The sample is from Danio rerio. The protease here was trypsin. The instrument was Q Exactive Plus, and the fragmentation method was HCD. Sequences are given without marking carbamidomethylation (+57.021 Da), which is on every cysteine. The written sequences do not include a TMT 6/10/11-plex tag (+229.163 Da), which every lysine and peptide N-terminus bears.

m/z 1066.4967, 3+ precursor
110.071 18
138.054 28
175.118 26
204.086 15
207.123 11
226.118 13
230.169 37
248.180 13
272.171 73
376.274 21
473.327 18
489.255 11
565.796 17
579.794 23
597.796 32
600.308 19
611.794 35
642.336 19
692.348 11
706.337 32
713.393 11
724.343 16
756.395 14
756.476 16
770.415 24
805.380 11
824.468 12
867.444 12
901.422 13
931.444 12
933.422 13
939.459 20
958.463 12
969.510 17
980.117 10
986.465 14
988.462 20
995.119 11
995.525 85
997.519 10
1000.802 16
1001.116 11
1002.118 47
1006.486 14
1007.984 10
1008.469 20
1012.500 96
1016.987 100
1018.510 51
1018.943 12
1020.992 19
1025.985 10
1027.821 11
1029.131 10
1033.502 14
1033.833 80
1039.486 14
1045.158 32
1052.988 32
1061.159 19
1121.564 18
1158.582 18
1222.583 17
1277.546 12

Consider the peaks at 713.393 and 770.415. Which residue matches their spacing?
Subtraction gives 57.022, which matches the residue mass of glycine (G) (57.021).

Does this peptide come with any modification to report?
Yes, the following: oxidation on M4 and phosphorylation on S20.

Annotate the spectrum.
y1 +R (175.118); y2 +P (272.171); y5 +AQE (600.308); y6 +L (713.393); y7 +G (770.415); y9 +PQ (995.525); b6 (706.337); b8 +PQ (931.444); b9 +G (988.462); b11 +PH (1222.583); b11++ (611.794); b13++ +PQ (724.343); b17++ (933.422); y9-H2O++ (489.255); y11-H3PO4 (1121.564); y18-H3PO4++ (939.459); y19-H3PO4++ (1007.984); b6-CH4SO (642.336); b8-CH4SO (867.444); b11-CH4SO (1158.582); b20-H3PO4++ (1052.988); prec-H3PO4+++ (1033.833); prec-CH4SO+++ (1045.158); immonium H (110.071); intact tag (230.169)

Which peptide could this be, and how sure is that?
GGGM[Oxidation]GTPQGPHPQGMTELGS[Phospho]PQGLAQEPR
Probability correct: 99%
Other possibilities: none close

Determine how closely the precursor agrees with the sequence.
Calculation gives m/z 1066.4951, hence an error of +1.5 ppm.

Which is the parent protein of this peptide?
Insulin-like growth factor 2 mRNA-binding protein 1 (igf2bp1, Q08CK7), residues 568 to 596.

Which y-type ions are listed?
y1, y2, y5, y6, y7 and y9.

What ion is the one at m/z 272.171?
The signal at m/z 272.171 is annotated y2: the last 2 residues (PR), charge 1+.